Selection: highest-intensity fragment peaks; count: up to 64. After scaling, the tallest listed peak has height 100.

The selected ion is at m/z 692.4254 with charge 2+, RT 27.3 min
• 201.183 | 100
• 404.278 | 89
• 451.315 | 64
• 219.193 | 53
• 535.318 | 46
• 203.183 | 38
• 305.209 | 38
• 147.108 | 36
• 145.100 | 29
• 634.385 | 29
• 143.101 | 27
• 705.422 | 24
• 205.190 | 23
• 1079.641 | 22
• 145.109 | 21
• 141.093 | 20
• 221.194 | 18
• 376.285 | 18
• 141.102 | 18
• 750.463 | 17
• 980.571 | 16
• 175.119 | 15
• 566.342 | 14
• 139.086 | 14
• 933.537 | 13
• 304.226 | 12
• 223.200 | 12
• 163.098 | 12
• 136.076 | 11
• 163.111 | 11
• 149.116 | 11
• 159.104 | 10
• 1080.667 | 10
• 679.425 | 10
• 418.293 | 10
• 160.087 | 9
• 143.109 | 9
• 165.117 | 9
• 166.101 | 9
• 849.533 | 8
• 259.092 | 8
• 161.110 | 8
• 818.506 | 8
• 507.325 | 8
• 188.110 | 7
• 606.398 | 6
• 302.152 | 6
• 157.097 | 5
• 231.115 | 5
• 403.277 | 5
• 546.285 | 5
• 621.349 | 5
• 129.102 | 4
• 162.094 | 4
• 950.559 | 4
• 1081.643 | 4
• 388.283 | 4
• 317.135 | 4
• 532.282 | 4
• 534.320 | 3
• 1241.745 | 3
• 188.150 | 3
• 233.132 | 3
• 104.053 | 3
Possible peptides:
#1 (+304.21)-VMVALDK(+304.21): confident, 99%
Modifications: an iTRAQ 8-plex tag on the N-terminus and an iTRAQ 8-plex tag on K7
Calculated mass: 1382.8417 Da
Intensity explained: 38%
Backbone bonds with an ion: 6 of 6
Organism: Microcystis aeruginosa
Observed mass: 1382.836 Da
Order not shown by the fragments: none
Identified fragments: 104.053: imm M | 302.152: int. MVA | 305.209: intact tag | 376.285: a1 | 404.278: b1 | 451.315: y1 | 507.325: a2 | 535.318: b2 | 566.342: y2 | 634.385: b3 | 679.425: y3 | 705.422: b4 | 750.463: y4 | 818.506: b5 | 849.533: y5 | 933.537: b6 | 980.571: y6

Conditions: Sample source (organism): Microcystis aeruginosa. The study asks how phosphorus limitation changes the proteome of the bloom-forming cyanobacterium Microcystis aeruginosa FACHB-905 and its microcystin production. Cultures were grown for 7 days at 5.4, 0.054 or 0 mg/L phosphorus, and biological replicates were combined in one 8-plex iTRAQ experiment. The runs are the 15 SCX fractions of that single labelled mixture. Experimental condition: strain: FACHB-905; material: cells; medium: BG-11 with varied phosphorus; time: 7 days; mixed conditions: phosphorus 5.4 mg/L (2 replicates), 0.054 mg/L (3 replicates), 0 mg/L (3 replicates); fraction: SCX fraction 6. The proteins had been digested by trypsin. Instrument = Q Exactive HF; fragmentation = HCD.